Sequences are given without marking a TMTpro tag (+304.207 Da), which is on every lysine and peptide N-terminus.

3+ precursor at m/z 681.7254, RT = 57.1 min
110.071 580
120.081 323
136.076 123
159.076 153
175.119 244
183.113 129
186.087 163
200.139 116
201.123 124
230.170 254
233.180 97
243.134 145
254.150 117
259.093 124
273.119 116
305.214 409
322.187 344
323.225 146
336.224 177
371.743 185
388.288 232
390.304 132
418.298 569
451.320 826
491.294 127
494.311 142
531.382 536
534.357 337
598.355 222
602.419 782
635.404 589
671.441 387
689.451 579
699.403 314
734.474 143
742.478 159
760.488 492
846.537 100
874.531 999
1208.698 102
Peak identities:
int(AS): 159.076
int(VT-H2O): 183.113
int(AN): 186.087
int(VT): 201.123
int(LE): 243.134
int(EE): 259.093
int(SAN): 273.119
cleaved tag: 305.214
a1: 390.304
b1: 418.298
y1: 451.320
b2: 531.382
y2-CH4SO: 534.357
y2: 598.355
b3: 602.419
y3-CH4SO: 635.404
b4-H2O: 671.441
b4: 689.451
y3: 699.403
y4-CH4SO: 734.474
b5-H2O: 742.478
b5: 760.488
a6: 846.537
b6: 874.531
Best hit: LLASANLEEVTM(ox)K
Posterior probability: 0.99
Mods: oxidation on M12 | Chemical formula: C77[13C]14H157N17[15N]4O28S | Monoisotopic mass: 2042.1579 Da | Share of listed intensity explained: 72% | Bond coverage: 9 of 12 | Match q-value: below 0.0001 | Source protein: Protein DEK (DEK, P35659) | Taxon: Homo sapiens | Observed mass: 2042.154 Da | Residues whose order the peaks leave open: L7-V10

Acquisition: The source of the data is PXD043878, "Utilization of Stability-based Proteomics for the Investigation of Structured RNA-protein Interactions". Sampled organism(s): Homo sapiens. Experimental condition: strain: LNCaP; material: nuclear lysate. Protease: trypsin. Spectra were recorded on Orbitrap Exploris 480 using HCD fragmentation.